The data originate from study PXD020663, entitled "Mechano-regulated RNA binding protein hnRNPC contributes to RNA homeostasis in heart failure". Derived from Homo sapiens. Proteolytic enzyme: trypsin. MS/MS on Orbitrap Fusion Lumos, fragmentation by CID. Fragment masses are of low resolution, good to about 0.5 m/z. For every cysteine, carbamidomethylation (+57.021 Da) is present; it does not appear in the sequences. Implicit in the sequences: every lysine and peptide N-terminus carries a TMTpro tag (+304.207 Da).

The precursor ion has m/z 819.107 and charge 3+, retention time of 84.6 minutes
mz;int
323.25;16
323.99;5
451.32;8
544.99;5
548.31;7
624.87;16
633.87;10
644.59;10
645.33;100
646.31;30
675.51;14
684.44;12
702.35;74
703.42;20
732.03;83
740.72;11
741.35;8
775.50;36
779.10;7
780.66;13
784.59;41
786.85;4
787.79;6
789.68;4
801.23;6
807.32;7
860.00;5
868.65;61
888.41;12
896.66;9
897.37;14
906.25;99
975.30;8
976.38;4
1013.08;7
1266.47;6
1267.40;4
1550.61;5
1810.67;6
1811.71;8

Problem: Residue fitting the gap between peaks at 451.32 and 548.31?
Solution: The distance between the peaks is 96.99, which fits the residue mass of proline (P), 97.05.

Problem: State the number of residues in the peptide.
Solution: Residues: 17.

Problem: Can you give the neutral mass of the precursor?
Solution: M = (m/z − 1.00728) × 3 = 2454.299 Da.

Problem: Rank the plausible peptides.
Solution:
1. MDEVTADSITLSWGPPK (confidence 99%)

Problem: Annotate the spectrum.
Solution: [(645.33, "y3"), (906.25, "b14++"), (732.03, "b11-H2O++"), (702.35, "y4"), (868.65, "b13-H2O++"), (784.59, "b12++"), (775.50, "b12-H2O++"), (646.31, "y3 iso1"), (703.42, "y4 iso1"), (624.87, "b9-H2O++"), (323.25, "y3++"), (675.51, "b10-H2O++"), (888.41, "y5"), (684.44, "b10++"), (740.72, "b11++"), (633.87, "b9++"), (896.66, "b14-H2O++"), (451.32, "y1"), (1811.71, "b14 iso1"), (548.31, "y2"), (1266.47, "b9"), (1810.67, "b14"), (544.99, "y7++"), (1267.40, "b9 iso1")]